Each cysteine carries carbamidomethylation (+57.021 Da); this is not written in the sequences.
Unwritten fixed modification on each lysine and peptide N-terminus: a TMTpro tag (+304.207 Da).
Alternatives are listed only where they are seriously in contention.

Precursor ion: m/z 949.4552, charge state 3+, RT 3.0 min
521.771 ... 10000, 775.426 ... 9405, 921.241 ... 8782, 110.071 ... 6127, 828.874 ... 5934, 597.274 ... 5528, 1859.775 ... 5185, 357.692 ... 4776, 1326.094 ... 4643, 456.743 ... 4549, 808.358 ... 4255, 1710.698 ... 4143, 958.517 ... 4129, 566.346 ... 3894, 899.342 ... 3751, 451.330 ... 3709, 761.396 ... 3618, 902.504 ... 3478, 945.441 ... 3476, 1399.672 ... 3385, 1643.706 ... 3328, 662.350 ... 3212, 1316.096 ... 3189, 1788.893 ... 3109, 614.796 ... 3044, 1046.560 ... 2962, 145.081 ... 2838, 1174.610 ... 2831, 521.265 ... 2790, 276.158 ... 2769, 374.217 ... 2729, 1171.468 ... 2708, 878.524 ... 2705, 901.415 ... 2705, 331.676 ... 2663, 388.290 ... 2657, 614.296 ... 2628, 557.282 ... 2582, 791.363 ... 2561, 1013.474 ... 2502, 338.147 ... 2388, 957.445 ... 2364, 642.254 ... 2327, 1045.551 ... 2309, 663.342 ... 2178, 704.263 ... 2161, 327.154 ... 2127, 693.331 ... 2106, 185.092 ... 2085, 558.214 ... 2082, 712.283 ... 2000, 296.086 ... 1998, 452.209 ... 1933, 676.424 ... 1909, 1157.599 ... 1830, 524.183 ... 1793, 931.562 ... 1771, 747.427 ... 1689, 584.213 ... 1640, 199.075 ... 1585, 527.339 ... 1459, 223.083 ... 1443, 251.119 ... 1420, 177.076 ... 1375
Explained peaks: b4 at 775.426, imm. H at 110.071, b12-17(2+) at 828.874, b5(2+) at 456.743, y6 at 958.517, y2 at 566.346, y10-18 at 1399.672, b3 at 662.350, b8(2+) isotope at 614.796, y7 isotope at 1046.560, b6(2+) at 521.265, b13(2+) at 901.415, b8(2+) at 614.296, internal HEA at 338.147, y7 at 1045.551, a4 at 747.427
Proposed sequence: DNQIHEADTTEDQSGTSFDK
Assignment confidence: 90%
Modifications: only the fixed ones; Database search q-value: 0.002; Taxon: Homo sapiens; Neutral mass: 2845.344 Da; Termini: one end was not made by the enzyme; Stretches of unproven order: D1-Q3, A7-D8, T9-Q13, G15-F18, D19-K20

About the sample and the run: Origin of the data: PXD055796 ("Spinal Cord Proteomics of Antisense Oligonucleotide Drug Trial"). The origin of the sample is Homo sapiens. Proteins were subjected to digestion with trypsin. These are HCD spectra acquired on Orbitrap Astral.